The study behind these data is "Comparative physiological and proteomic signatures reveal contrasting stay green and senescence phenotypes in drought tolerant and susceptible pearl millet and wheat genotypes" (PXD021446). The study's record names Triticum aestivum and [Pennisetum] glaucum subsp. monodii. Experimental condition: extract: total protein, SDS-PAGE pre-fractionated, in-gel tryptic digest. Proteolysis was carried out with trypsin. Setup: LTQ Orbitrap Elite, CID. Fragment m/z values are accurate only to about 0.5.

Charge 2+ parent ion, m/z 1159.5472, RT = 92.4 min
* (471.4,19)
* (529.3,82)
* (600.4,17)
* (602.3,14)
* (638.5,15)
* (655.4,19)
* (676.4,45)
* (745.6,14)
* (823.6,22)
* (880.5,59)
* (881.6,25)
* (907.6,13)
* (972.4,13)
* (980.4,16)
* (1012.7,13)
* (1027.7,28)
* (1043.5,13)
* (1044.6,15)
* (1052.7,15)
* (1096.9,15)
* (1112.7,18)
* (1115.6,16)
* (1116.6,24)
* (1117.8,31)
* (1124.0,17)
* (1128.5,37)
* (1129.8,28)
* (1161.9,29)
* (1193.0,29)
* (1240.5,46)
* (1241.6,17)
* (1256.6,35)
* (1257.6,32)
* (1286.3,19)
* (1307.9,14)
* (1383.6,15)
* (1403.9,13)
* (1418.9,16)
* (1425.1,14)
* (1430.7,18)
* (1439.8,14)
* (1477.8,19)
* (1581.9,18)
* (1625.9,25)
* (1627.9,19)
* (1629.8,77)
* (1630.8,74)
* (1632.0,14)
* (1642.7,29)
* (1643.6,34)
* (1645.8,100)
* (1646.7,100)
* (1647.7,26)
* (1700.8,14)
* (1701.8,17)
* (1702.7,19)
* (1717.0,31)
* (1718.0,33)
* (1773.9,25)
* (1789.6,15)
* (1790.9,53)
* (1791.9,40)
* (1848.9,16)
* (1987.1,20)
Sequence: ATIANMAPEYGATM(+15.99)GFFPVDAK, probability 0.99
Calculated monoisotopic mass: 2317.0759 Da
Error: +1.7 ppm
Matched intensity: 46%
Backbone bonds with an ion: 11 of 21
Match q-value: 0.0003
Order taken from the database: T2-N5, P8-Y10, G15-F16, P18-K22
Fragment matches: b5 (471.4), y5 (529.3), y11 2+ (600.4), b6 (602.3), b7-H2O (655.4), y6 (676.4), y7 or y15 2+ (823.6), y8 (880.5), y9 (1027.7), b10-H2O (1044.6), y21 2+ (1124.0), y10 (1128.5), y12 (1256.6), y12 13C (1257.6), b15-H2O (1477.8), y15-H2O (1627.9), b16 (1642.7), b16 13C (1643.6), y15 (1645.8), y15 13C (1646.7), y16 (1717.0), y16 13C (1718.0), b17 (1789.6)